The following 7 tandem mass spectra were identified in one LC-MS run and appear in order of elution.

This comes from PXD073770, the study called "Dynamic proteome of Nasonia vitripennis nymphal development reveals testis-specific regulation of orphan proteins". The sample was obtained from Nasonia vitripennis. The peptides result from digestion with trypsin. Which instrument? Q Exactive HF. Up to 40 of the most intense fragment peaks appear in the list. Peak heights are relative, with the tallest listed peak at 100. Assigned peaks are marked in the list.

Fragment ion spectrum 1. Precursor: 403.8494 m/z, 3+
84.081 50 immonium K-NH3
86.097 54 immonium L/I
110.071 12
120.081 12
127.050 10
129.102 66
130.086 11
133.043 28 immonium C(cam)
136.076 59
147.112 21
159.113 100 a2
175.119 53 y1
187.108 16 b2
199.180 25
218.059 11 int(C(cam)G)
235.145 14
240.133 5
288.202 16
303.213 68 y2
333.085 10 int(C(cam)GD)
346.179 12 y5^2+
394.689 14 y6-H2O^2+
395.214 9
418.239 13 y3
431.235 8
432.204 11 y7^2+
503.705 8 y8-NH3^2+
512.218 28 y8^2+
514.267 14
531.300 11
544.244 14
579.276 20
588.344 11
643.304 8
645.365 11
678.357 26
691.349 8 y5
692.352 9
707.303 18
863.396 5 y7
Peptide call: SVC(cam)GDC(cam)LDKR
Confidence in the match: high
Calculated monoisotopic mass: 1208.5278 Da; Error: -1.2 ppm; Backbone bonds with an ion: 6 of 9; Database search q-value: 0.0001

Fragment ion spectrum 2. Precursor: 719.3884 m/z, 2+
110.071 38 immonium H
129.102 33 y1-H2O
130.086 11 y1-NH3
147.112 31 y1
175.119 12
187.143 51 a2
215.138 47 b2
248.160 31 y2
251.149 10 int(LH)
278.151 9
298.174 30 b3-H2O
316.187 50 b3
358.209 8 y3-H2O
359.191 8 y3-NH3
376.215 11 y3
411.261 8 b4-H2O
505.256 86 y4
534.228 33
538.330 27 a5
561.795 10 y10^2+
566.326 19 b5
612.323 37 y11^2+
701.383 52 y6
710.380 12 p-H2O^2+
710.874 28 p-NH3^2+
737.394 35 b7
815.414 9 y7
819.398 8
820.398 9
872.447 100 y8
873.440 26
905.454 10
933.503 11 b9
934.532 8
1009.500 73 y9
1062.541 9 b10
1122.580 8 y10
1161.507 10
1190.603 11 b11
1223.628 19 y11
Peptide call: TLTLHGNPVEQTK
Confidence in the match: high
Calculated monoisotopic mass: 1436.7623 Da; Error: -0.1 ppm; Backbone bonds with an ion: 10 of 12; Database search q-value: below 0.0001; From protein: Leucine-rich repeat-containing protein 51 (100122582, A0A7M7G7C9)

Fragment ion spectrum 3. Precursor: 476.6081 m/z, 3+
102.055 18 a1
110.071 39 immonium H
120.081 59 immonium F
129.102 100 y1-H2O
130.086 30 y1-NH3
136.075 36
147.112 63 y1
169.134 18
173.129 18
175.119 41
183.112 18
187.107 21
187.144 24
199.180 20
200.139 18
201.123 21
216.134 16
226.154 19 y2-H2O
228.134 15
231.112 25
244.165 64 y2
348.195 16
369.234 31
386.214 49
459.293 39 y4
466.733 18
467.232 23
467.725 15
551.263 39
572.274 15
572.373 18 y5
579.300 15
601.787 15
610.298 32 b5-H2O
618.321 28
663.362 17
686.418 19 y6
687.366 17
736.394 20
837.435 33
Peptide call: EFLHTINISKPK picked at isotope +1
Confidence in the match: fairly high
Calculated monoisotopic mass: 1425.7980 Da; Backbone bonds with an ion: 5 of 11

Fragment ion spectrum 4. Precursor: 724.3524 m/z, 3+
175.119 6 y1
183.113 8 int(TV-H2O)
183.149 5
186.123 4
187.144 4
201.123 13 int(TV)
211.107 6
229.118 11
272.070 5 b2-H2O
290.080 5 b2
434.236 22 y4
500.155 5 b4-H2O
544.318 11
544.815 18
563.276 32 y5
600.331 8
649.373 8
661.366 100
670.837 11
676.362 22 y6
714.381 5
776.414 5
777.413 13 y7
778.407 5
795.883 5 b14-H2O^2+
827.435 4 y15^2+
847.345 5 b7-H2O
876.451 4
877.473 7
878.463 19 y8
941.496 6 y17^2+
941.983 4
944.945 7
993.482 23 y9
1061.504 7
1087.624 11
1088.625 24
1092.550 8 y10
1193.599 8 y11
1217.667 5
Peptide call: EC(cam)NNPIHLTVDTTLEGTTR
Confidence in the match: high
Calculated monoisotopic mass: 2170.0324 Da; Error: +1.3 ppm; Backbone bonds with an ion: 11 of 18; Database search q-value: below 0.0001

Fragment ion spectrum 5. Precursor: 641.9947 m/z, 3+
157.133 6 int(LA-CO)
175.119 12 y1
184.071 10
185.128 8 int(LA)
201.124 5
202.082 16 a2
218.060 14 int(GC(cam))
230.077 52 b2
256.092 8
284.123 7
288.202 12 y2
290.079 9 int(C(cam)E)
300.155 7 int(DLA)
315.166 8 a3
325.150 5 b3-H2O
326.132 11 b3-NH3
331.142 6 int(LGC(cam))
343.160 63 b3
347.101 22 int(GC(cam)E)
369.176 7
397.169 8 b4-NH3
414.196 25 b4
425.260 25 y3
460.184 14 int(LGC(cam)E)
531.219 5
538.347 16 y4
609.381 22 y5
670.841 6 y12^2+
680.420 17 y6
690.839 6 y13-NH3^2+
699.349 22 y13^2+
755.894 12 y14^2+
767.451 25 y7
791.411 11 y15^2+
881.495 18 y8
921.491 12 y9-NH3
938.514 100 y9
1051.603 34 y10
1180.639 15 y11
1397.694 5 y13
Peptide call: NDLALGC(cam)EIGNSAALHLR
Confidence in the match: high
Calculated monoisotopic mass: 1922.9632 Da; Error: -0.5 ppm; Backbone bonds with an ion: 16 of 17; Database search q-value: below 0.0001; From protein: Uncharacterized protein (A0A7M7G6R3)

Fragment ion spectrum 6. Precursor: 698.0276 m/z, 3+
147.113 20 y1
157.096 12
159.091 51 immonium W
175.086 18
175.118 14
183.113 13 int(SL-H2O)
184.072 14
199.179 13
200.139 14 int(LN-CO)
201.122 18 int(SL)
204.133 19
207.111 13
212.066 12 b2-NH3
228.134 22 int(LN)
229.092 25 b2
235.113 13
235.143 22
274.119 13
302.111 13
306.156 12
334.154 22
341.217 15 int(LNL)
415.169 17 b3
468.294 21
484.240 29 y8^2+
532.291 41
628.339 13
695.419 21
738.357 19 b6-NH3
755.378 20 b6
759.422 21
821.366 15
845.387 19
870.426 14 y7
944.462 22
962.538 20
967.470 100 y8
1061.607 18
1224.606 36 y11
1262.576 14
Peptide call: NNWLNLIGSLPTDTDYKK
Confidence in the match: fairly high
Calculated monoisotopic mass: 2091.0637 Da; Error: -1.3 ppm; Backbone bonds with an ion: 7 of 17; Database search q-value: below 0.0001

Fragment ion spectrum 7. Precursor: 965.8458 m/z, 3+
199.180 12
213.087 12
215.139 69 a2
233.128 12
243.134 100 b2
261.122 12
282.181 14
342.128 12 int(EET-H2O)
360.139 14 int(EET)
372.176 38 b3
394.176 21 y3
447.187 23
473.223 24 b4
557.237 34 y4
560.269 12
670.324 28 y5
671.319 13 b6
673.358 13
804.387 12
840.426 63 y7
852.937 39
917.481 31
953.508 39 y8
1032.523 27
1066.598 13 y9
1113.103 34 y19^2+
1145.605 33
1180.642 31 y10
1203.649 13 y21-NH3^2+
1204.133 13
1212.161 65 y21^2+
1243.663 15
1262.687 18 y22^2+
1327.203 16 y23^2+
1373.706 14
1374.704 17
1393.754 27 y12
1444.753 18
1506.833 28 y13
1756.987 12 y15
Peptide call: IEETPTPELEHIINVNLLGLLYC(cam)SK
Confidence in the match: high
Calculated monoisotopic mass: 2894.5099 Da; Error: +1.9 ppm; Backbone bonds with an ion: 14 of 24; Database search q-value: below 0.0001; From protein: Uncharacterized protein (A0A7M7GCZ7)